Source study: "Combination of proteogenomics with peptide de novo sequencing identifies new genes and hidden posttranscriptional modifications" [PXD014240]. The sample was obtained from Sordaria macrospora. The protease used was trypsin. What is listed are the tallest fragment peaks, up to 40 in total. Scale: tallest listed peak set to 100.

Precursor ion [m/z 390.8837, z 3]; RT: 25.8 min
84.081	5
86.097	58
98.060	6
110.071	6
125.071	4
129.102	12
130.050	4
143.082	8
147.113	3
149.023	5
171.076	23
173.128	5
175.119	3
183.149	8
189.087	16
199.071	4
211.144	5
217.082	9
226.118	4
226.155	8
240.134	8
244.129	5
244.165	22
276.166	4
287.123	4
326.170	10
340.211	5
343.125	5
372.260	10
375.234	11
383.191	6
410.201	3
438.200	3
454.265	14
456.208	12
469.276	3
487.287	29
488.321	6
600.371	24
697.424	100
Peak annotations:
m/z 84.08: imm. K-NH3
m/z 86.10: imm. L/I
m/z 129.10: y1-H2O
m/z 147.11: y1
m/z 183.15: internal LP-CO
m/z 189.09: a2
m/z 199.07: b2-H2O
m/z 211.14: internal LP
m/z 217.08: b2
m/z 226.16: y2-H2O
m/z 244.13: internal DK
m/z 244.17: y2
m/z 326.17: internal PLD
m/z 340.21: y6-H2O^2
m/z 343.13: b4-H2O
m/z 372.26: y3
m/z 454.27: internal PLDK
m/z 456.21: b5-H2O
m/z 469.28: y4-H2O
m/z 487.29: y4
m/z 600.37: y5
m/z 697.42: y6
Best match: N[+0.9840]TGSLPLDKPK (very high)
Modified residues: deamidation on N1; Precursor mass error: +0.1 ppm; Bond coverage: 7 of 10; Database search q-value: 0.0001; Protein match: Beta-glucosidase cel3A (SMACR_04515, A0A8S8ZR20); Residues: 419-429; Protein's organism: Sordaria macrospora